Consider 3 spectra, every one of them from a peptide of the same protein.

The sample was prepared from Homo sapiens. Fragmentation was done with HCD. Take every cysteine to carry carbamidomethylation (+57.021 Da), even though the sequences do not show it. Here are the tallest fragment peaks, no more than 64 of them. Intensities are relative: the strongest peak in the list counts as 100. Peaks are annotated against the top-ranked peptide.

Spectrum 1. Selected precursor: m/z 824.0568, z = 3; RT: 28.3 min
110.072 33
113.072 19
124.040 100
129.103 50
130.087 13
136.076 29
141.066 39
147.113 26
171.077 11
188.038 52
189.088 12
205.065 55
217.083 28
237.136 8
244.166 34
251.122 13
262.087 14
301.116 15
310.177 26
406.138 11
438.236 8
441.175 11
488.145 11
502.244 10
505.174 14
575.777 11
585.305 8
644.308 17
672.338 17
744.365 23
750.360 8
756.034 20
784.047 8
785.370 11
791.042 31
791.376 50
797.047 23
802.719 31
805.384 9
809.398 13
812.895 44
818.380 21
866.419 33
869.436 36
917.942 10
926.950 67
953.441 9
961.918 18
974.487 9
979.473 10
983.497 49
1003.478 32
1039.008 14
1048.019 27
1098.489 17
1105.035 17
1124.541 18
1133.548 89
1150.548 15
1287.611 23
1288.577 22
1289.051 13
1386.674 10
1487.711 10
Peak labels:
m/z 147.11: y1 +K
m/z 310.18: y2 +Y
m/z 438.24: y3 +Q
m/z 585.31: y4 +F
m/z 672.34: y5 +S
m/z 809.40: y6 +H
m/z 866.42: y7 +G
m/z 1003.48: y8 +H
m/z 502.24: y8++
m/z 1150.55: y9 +F
m/z 575.78: y9++
m/z 1287.61: y10 +H
m/z 644.31: y10++
m/z 1386.67: y11 +V
m/z 1487.71: y12 +T
m/z 744.37: y12++
m/z 812.90: y13++ +H
m/z 869.44: y14++ +L
m/z 926.95: y15++ +D
m/z 983.50: y16++ +I
m/z 1048.02: y17++ +E
m/z 1105.04: y18++ +N
m/z 1133.55: y19++ +G
m/z 756.03: y19+++
m/z 205.07: b2 +GM[+15.9949]
m/z 262.09: b3 +G
m/z 505.17: b5 +NE
m/z 129.10: y1-H2O
m/z 130.09: y1-NH3
m/z 917.94: y15-H2O++
m/z 974.49: y16-H2O++
m/z 1039.01: y17-H2O++
m/z 1124.54: y19-H2O++
m/z 141.07: b2-CH4SO
m/z 441.18: b5-CH4SO
m/z 488.15: b5-NH3
m/z 802.72: p-CH4SO+++
m/z 818.38: p-NH3+++
m/z 237.14: internal VH
m/z 301.12: internal GNE
m/z 110.07: immonium H
m/z 136.08: immonium Y
Ranked matches:
- GM[+15.9949]GNEIDLHTVHFHGHSFQYK | confident, 99%

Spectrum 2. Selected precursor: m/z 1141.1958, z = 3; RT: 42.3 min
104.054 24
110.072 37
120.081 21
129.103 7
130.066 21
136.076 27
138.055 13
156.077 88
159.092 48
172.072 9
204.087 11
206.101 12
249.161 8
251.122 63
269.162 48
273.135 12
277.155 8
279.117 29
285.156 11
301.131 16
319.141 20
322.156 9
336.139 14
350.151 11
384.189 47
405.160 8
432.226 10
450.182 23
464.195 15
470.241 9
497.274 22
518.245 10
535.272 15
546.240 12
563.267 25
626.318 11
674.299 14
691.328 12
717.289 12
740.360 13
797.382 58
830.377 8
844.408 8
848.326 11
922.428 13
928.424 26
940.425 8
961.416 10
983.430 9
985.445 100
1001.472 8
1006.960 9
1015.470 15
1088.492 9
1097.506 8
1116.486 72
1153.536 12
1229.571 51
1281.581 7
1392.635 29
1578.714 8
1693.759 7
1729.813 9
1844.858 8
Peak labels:
m/z 156.08: y1 +H
m/z 269.16: y2 +L
m/z 384.19: y3 +D
m/z 497.27: y4 +I
m/z 626.32: y5 +E
m/z 740.36: y6 +N
m/z 797.38: y7 +G
m/z 928.42: y8 +M
m/z 985.45: y9 +G
m/z 1116.49: y10 +M
m/z 1229.57: y11 +L
m/z 1392.64: y12 +Y
m/z 1578.71: y13 +W
m/z 1097.51: y29+++
m/z 279.12: b2 +MF
m/z 336.14: b3 +G
m/z 450.18: b4 +N
m/z 563.27: b5 +L
m/z 691.33: b6 +Q
m/z 1729.81: b16
m/z 922.43: b17++ +N
m/z 1015.47: b18++ +W
m/z 1153.54: b20++ +YL
m/z 546.24: b5-NH3
m/z 674.30: b6-NH3
m/z 844.41: b8-NH3
m/z 1006.96: b18-NH3++
m/z 1088.49: b19-NH3++
m/z 251.12: a2
m/z 535.27: a5
m/z 172.07: internal GN
m/z 249.16: internal YL-CO
m/z 273.14: internal NW-CO
m/z 277.16: internal YL
m/z 285.16: internal GNL
m/z 301.13: internal NW
m/z 319.14: internal FGN
m/z 322.16: internal WY-CO
m/z 350.15: internal WY
m/z 432.23: internal FGNL
m/z 464.20: internal NWY
m/z 104.05: immonium M
m/z 110.07: immonium H
m/z 120.08: immonium F
m/z 136.08: immonium Y
m/z 159.09: immonium W
Ranked matches:
- MFGNLQGLTMHVGDEVNWYLMGMGNEIDLH | confident, 99%

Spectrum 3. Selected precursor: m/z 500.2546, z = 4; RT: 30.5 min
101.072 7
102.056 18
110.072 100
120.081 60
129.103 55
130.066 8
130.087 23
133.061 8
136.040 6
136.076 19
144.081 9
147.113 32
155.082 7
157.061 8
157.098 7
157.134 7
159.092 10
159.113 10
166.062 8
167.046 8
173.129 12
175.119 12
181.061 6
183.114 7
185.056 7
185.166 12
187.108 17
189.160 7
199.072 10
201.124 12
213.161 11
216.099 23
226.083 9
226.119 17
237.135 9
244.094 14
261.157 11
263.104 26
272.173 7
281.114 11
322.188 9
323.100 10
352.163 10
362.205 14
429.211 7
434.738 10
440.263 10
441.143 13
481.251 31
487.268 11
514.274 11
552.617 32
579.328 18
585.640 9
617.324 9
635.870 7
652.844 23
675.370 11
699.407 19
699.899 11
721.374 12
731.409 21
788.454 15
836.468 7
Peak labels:
m/z 147.11: y1 +K
m/z 261.16: y2 +N
m/z 362.21: y3 +T
m/z 731.41: y7
m/z 434.74: y8++ +H
m/z 617.32: y11++ +AFF
m/z 652.84: y12++ +A
m/z 721.37: y13++ +H
m/z 481.25: y13+++
m/z 514.27: y14+++ +V
m/z 552.62: y15+++ +D
m/z 585.64: y16+++ +V
m/z 244.09: b2 +NE
m/z 129.10: y1-H2O
m/z 130.09: y1-NH3
m/z 226.08: b2-H2O
m/z 216.10: a2
m/z 237.14: internal VH
m/z 352.16: internal DVH
m/z 101.07: immonium Q
m/z 102.06: immonium E
m/z 110.07: immonium H
m/z 120.08: immonium F
Ranked matches:
- NEVDVHAAFFHGQALTNK | confident, 99%

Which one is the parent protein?
Ceruloplasmin (CP, P00450).

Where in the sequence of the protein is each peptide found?
NEVDVHAAFFHGQALTNK (290-307), MFGNLQGLTMHVGDEVNWYLMGMGNEIDLH (965-994), GMGNEIDLHTVHFHGHSFQYK (986-1006).

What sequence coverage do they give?
Covered: 60 of 1065 residues = 6%.